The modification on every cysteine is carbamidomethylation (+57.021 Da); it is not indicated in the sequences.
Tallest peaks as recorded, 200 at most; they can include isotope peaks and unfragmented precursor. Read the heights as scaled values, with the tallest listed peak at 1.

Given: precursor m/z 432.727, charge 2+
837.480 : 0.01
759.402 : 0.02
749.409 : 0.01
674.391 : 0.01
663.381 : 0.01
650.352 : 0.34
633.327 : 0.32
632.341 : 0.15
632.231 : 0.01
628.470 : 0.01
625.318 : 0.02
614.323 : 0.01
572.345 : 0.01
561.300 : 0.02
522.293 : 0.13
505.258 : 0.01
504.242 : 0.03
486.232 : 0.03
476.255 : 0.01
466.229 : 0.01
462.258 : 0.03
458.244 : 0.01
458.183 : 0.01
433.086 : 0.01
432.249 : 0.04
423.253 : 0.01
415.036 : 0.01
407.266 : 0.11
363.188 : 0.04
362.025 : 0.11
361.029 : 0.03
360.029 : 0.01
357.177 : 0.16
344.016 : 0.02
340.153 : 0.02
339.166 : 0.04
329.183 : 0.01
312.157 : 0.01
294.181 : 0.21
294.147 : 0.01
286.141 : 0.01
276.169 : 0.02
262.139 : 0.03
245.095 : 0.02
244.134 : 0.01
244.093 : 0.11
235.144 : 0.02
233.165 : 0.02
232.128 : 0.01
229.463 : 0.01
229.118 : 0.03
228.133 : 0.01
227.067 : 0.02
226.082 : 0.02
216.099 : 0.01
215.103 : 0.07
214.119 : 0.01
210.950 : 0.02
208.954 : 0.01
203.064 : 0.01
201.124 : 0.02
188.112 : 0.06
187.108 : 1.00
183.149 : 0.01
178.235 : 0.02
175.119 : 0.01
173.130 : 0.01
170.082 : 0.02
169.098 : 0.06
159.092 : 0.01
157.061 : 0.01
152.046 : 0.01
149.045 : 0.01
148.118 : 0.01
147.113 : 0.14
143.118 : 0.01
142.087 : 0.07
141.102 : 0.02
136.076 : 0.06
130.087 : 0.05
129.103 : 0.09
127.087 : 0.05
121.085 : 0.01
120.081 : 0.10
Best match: DVQDLFK (high)
Elemental formula: C39H61N9O13 | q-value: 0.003 | Protein: carnitine O-palmitoyltransferase (LOC113498996, A0A7E5W3F8) | Species: Trichoplusia ni | Neutral mass: 863.439 Da
Peak annotations:
ion	m/z
y1	147.113
y2	294.181
y3	407.266
y4	522.293
y5	650.352
b2	215.103
y1-H2O	129.103
y1-NH3	130.087
y2-H2O	276.169
y5-H2O	632.341
y5-NH3	633.327
a2	187.108
int(DL-CO)	201.124
int(QD-CO)	216.099
int(VQ)	228.133
int(DL)	229.118
int(QD)	244.093
int(QDL)	357.177
int(QDLF)	504.242
imm(F)	120.081
imm(F) isotope	121.085
y1 isotope	148.118
a2 isotope	188.112
int(QD) isotope	245.095

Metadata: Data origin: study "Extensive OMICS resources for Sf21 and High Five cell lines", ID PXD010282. Species listed for the study: Spodoptera frugiperda and Trichoplusia ni. Experimental condition: strain: High Five; material: cells; extract: tryptic peptides, high pH reversed-phase prefractionated; method: MaxQuant Andromeda peak list, HCD FTMS. Digestion protease: trypsin. Fragments with a clear isotope pattern were recalculated as singly charged ions.